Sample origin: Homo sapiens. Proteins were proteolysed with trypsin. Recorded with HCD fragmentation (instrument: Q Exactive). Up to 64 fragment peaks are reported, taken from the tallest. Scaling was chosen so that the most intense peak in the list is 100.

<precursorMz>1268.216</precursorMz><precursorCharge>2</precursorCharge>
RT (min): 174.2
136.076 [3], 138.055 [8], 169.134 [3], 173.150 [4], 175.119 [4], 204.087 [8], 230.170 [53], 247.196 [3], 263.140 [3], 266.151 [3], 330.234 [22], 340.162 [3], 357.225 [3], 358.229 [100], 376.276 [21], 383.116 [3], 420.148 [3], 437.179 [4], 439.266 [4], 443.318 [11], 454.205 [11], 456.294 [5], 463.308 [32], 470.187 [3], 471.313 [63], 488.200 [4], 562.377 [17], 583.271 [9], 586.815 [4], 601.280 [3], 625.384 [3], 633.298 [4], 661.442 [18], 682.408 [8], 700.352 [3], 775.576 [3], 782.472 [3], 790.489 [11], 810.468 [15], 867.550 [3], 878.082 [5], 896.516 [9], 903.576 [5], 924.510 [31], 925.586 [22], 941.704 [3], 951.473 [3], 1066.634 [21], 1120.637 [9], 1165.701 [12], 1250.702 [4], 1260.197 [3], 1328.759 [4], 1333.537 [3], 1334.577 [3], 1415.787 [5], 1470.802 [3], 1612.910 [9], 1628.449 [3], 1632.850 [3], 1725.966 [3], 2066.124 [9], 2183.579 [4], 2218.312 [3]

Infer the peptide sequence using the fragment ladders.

For precursor m/z 1268.216 and charge 2+: neutral mass 2534.417 Da.

y ions in order from the C-terminus, measured from water plus a proton (19.018):
y1 376.276: +357.258 = K(+229.16)
y2 463.308: +87.032 = S
y3 562.377: +99.069 = V
y4 661.442: +99.065 = V
y5 790.489: +129.047 = E
y6 903.576: +113.087 = L/I
y7 1066.634: +163.058 = Y
y8 1165.701: +99.067 = V
y9 1328.759: +163.058 = Y
y10 1415.787: +87.028 = S
y? 1725.966: +310.179 = a gap that this step does not resolve
From the final y ion to the full peptide (MH+): 809.46 = a gap that this step does not resolve

b-ion series, N-terminus onward, starting at 1.007 (a proton):
b1 358.229: +357.222 = Q with the terminal +229.16
b2 471.313: +113.084 = L/I
b4 625.384: +154.071 = maybe G + P; order not shown
b5 682.408: +57.024 = G
b6 810.468: +128.060 = Q
b7 924.510: +114.042 = N
b9 1120.637: +196.127 = maybe P + V; order not shown
b? 1632.850: +512.213 = a gap that this step does not resolve

These singly charged ions give only part of the sequence: (tmt)-QL[154.071]GQN[196.127]SYVYLEVVSK(tmt). Any L could be I.

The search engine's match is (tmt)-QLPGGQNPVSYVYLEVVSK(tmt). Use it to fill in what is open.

154.071 = PG (calculated 154.074)
196.127 = PV (calculated 196.121)
The peptide's calculated mass is 2534.415 Da.

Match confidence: secure
Identified fragments: 136.076: Imm-Y; 230.170: tag ion; 263.140: int YV; 330.234: a1; 340.162: int QNP; 358.229: b1; 376.276: y1; 443.318: a2; 454.205: int PGGQN; 463.308: y2; 471.313: b2; 562.377: y3; 625.384: b4; 661.442: y4; 682.408: b5; 782.472: a6; 790.489: y5; 810.468: b6; 896.516: a7; 903.576: y6; 924.510: b7; 1066.634: y7; 1120.637: b9; 1165.701: y8; 1328.759: y9; 1415.787: y10; 1632.850: b13; 1725.966: y13